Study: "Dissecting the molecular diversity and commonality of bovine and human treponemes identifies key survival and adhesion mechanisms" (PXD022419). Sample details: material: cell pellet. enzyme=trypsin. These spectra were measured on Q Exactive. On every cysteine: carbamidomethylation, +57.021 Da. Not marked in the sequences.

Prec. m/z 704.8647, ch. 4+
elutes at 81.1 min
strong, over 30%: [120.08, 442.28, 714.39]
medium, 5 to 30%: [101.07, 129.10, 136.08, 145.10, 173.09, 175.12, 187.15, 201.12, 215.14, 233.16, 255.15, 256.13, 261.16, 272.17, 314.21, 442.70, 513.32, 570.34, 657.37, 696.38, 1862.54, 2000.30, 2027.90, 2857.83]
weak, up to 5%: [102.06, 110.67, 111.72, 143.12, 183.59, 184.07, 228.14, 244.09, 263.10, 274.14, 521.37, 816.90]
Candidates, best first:
#1 TATIDQLFNDYKFDAVFIGSGAGLPR (0.90)
Calculated monoisotopic mass: 2815.4181 Da
Error: +4.1 ppm
Bonds covered: 9 of 25
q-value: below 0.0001
Measured neutral mass: 2815.430 Da
Order not fixed by the main ion series: T1-A2, I4-I18, G23-L24
Fragment matches:
immonium Q: 101.07
immonium F: 120.08
immonium Y: 136.08
a_2: 145.10
b_2: 173.09
y_1: 175.12
internal-TI-CO: 187.15
internal-TI: 215.14
internal-LF-CO: 233.16
internal-DQ: 244.09
y_2-NH3: 255.15
b_3-H2O: 256.13
internal-LF: 261.16
internal-FD: 263.10
y_2: 272.17
b_3: 274.14
y_4: 442.28
y_5: 513.32
y_6: 570.34
y_7: 657.37
y_8-H2O: 696.38
y_8: 714.39